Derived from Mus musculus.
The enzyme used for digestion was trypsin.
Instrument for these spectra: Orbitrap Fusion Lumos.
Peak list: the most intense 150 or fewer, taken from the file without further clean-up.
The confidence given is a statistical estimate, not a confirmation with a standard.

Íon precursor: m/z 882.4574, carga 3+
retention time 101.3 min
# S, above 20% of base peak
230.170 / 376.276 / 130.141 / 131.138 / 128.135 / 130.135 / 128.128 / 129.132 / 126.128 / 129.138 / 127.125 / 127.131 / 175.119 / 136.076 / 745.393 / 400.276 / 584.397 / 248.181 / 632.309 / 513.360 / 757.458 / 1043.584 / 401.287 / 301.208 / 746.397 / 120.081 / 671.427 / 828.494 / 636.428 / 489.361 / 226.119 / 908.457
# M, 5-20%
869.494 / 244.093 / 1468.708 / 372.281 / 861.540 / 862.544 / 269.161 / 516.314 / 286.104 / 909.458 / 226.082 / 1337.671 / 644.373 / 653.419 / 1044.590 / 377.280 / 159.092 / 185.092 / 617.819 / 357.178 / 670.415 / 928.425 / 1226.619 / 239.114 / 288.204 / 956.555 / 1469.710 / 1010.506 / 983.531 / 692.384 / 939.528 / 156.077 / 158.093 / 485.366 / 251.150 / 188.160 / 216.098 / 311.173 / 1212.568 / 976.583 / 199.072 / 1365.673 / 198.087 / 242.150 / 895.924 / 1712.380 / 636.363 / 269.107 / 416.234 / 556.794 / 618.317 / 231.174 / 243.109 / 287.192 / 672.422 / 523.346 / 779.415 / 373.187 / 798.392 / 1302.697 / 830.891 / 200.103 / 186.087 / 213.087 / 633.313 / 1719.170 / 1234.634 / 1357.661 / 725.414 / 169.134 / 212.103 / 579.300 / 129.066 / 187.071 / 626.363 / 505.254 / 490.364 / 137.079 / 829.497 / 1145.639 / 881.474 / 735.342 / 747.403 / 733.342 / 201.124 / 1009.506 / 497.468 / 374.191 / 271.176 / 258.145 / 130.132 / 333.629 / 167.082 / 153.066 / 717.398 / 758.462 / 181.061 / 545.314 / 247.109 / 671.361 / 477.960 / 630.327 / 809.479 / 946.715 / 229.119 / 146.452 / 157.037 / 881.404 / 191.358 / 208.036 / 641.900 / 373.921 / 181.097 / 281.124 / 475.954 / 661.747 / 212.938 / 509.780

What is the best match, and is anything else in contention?
[TMT6plex]-GESELYTSDTVMQNPQFIK[TMT6plex]
ID confidence: 99%

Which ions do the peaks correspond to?
  376.276 y1
  489.361 y2
  636.428 y3
  861.540 y5
  287.192 b1
  416.234 b2
  632.309 b4
  745.393 b5
  908.457 b6
  1009.506 b7
  717.398 a5
  373.187 int PQF
  120.081 F immonium
  136.076 Y immonium
  230.170 cleaved tag
  126.128 reporter
  127.125 reporter
  127.131 reporter
  128.128 reporter
  128.135 reporter
  129.132 reporter
  129.138 reporter
  130.132 reporter
  130.135 reporter
  130.141 reporter
  131.138 reporter
  137.079 Y immonium M+1
  231.174 cleaved tag M+1
  377.280 y1 M+1
  490.364 y2 M+1
  633.313 b4 M+1
  746.397 b5 M+1
  747.403 b5 M+2
  862.544 y5 M+1
  909.458 b6 M+1

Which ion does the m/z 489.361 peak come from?
Peak at m/z 489.361, assigned y2: the last 2 residues (IK), charge 1+.

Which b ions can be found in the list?
b1, b2, b4, b5, b6 and b7.

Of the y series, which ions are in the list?
y1, y2, y3 and y5.

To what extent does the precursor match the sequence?
Since the calculated m/z is 882.4559, the error works out to +1.6 ppm.